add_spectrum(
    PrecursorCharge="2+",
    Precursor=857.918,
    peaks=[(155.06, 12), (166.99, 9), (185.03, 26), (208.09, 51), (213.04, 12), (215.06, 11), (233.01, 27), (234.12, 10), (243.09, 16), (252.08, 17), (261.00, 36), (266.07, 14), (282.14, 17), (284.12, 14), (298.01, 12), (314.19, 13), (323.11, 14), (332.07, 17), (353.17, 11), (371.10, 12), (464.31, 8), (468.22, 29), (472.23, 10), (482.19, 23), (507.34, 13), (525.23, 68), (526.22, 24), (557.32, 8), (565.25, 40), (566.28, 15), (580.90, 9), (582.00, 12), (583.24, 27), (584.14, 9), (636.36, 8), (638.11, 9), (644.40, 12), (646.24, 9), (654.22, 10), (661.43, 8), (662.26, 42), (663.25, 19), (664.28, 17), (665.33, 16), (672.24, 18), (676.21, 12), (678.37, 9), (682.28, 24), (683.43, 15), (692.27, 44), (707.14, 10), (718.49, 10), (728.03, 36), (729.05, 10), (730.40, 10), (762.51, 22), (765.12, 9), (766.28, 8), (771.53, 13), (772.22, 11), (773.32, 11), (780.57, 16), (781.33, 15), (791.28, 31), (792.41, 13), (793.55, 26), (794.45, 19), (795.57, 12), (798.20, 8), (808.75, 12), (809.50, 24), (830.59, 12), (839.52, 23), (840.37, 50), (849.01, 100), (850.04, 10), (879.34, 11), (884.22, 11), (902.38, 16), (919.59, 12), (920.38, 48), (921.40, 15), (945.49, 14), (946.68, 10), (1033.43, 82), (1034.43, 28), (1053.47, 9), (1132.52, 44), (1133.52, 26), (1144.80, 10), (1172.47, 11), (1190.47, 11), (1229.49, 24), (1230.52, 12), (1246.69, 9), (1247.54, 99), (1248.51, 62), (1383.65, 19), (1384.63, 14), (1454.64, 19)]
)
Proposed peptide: EMAK[Label:13C(6)15N(2)]DVIEEHGPSEK[Label:13C(6)15N(2)], 0.99
Modified residues: a heavy SILAC label on K4 and a heavy SILAC label on K15; Molecular formula: C59[13C]12H115N15[15N]4O27S; Calculated mass: 1713.8214 Da; Backbone bonds with an ion: 13 of 14; From protein: RNA-binding protein FXR1 (FXR1, P51114); Taxon: Homo sapiens; Observed mass: 1713.821 Da
Matched peaks:
155.06  y1 +K[Label:13C(6)15N(2)]
284.12  y2 +E
371.10  y3 +S
525.23  y5 +GP
662.26  y6 +H
791.28  y7 +E
920.38  y8 +E
1033.43  y9 +I
1132.52  y10 +V
1247.54  y11 +D
1383.65  y12 +K[Label:13C(6)15N(2)]
692.27  y12(2+)
1454.64  y13 +A
728.03  y13(2+)
793.55  y14(2+) +M
261.00  b2 +EM
332.07  b3 +A
583.24  b5 +K[Label:13C(6)15N(2)]D
682.28  b6 +V
1053.47  b9 +IEE
1190.47  b10 +H
266.07  y2-18
353.17  y3-18
902.38  y8-18
243.09  b2-18
565.25  b5-18
1172.47  b10-18
1229.49  b11-18
233.01  a2
654.22  a6
468.22  y4 or b4
849.01  parent-18(2+)
526.22  y5 iso1
584.14  b5 iso1
663.25  y6 iso1
792.41  y7 iso1
921.40  y8 iso1
1034.43  y9 iso1
1133.52  y10 iso1
1248.51  y11 iso1
1384.63  y12 iso1

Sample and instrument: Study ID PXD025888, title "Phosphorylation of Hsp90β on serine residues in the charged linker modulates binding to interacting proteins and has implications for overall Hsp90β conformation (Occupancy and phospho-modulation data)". Taxonomy: Homo sapiens. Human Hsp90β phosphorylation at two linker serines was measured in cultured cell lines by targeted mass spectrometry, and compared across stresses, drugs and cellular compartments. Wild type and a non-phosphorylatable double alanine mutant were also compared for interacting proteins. Measured on Orbitrap Fusion. Fragment m/z values are accurate only to about 0.5.